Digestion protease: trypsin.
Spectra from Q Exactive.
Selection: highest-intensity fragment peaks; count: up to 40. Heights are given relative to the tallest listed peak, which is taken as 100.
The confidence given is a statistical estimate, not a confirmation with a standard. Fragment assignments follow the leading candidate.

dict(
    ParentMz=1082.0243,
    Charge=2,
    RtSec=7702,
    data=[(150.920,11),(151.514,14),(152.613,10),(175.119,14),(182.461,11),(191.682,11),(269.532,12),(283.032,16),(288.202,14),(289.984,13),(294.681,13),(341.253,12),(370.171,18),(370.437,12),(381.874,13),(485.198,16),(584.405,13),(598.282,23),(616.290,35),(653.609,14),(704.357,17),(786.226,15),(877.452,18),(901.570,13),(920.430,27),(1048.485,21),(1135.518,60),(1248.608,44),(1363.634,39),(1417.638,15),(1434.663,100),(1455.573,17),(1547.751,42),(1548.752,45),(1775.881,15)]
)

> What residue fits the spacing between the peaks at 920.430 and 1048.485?
The step is 128.055; glutamine (Q) has residue mass 128.059 and matches it.

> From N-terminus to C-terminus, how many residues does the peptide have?
Its length is 21 residues.

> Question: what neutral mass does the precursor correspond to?
Multiplying (m/z − 1.00728) by 2 gives a neutral mass of 2162.034 Da.

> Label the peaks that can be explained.
y13 1434.663 | y10 1135.518 | y14 iso1 1548.752 | y11 1248.608 | y14 1547.751 | y12 1363.634 | b7 616.290 | y8 920.430 | b7-H2O 598.282 | y9 1048.485 | b5-H2O 370.171 | y6 704.357 | b6-H2O 485.198 | y13-NH3 1417.638 | y16 1775.881 | y2 288.202 | y1 175.119

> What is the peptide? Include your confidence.
AGSATDLIADLSQSEASEELR [0.99]

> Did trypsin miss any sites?
None.

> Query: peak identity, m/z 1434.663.
m/z 1434.663 is due to y13, that is, the last 13 residues (ADLSQSEASEELR), charge 1+.

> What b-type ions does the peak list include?
b7.